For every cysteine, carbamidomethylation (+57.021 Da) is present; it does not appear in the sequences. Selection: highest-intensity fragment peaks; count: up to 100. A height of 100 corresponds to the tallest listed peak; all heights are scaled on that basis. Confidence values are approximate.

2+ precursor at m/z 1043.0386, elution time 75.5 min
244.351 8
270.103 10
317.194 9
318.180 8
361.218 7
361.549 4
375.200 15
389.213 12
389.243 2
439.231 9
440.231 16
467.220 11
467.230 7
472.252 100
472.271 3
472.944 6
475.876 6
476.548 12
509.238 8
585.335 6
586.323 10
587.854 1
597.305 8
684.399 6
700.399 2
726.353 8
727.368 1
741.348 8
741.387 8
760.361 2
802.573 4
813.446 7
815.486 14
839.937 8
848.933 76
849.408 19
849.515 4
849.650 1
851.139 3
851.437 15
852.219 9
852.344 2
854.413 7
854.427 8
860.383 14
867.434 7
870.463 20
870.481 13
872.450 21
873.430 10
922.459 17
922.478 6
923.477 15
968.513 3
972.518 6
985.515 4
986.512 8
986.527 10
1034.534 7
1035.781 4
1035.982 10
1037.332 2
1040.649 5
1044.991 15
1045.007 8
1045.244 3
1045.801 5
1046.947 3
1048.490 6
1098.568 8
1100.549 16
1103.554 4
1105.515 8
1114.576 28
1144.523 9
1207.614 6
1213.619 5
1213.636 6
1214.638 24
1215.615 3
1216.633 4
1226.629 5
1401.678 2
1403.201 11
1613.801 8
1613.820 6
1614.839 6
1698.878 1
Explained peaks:
int(PGD): 270.103
a(4): 361.218
y(3): 375.200
b(4): 389.213
int(IPPM): 439.231
y(4): 472.252
y(5): 585.335
y(6): 684.399
b(8)-18: 741.348
y(7): 813.446
y(16)-18(2+): 839.937
y(16)(2+): 848.933
b(9)-18: 854.427
y(8): 870.481
b(9): 872.450
y(17)(2+): 922.478
b(10): 985.515
prec-17(2+): 1034.534
y(10): 1100.549
b(11): 1114.576
y(11): 1213.636
b(12): 1215.615
b(14): 1401.678
b(16): 1613.820
Likeliest peptide: AGIFPGDTILETGEVIPPMK 99%
Mass error: -11.4 ppm; Bond coverage: 11 of 19; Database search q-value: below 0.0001; Measured neutral mass: 2084.063 Da

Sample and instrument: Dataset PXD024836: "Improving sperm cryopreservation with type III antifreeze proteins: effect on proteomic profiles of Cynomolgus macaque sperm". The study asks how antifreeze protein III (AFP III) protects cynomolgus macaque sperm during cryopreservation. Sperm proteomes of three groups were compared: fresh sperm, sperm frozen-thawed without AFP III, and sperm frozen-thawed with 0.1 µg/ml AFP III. Experimental condition: organism: Macaca fascicularis; material: sperm. The digestion used trypsin. The mass spectrometer used for acquisition was timsTOF Pro.